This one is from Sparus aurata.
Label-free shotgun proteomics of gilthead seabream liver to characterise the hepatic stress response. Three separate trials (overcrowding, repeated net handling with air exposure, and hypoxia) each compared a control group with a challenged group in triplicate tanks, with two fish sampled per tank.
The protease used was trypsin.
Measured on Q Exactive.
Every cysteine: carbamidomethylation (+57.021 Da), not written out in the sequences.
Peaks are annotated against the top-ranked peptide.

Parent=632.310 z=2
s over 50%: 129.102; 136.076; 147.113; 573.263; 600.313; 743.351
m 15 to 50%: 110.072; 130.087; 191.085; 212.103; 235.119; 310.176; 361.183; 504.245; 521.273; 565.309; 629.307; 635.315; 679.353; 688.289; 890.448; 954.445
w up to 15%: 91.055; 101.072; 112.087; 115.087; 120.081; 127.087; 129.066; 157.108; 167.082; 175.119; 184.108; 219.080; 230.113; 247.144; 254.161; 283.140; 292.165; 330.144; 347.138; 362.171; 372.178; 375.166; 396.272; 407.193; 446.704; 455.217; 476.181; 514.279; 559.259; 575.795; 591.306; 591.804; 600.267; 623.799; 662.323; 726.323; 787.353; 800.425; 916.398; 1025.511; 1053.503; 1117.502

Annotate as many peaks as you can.
600.313 (precursor-CH4SO++); 743.351 (b6+); 136.076 (immonium Y); 147.113 (y1+); 129.102 (y1-H2O+); 310.176 (y2+); 629.307 (b5+); 954.445 (b8+); 679.353 (b6-CH4SO+); 565.309 (b5-CH4SO+); 130.087 (y1-NH3+); 890.448 (b8-CH4SO+); 212.103 (int. NP); 521.273 (y4+); 635.315 (y5+); 504.245 (y4-NH3+); 559.259 (b9++); 623.799 (precursor-NH3++); 407.193 (y3-NH3+); 1117.502 (b9+); 726.323 (b6-NH3+); 184.108 (int. NP-CO); 254.161 (b2+); 375.166 (int. PNY); 514.279 (b4+); 372.178 (b6++); 112.087 (immonium R-NH3); 292.165 (y2-H2O+)

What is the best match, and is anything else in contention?
RPM[Oxidation]IDNPNYK
Confidence in the match: 0.99
Competing matches: n/a

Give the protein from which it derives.
Calnexin (CANX, A0A671UDM8), residues 391 to 400.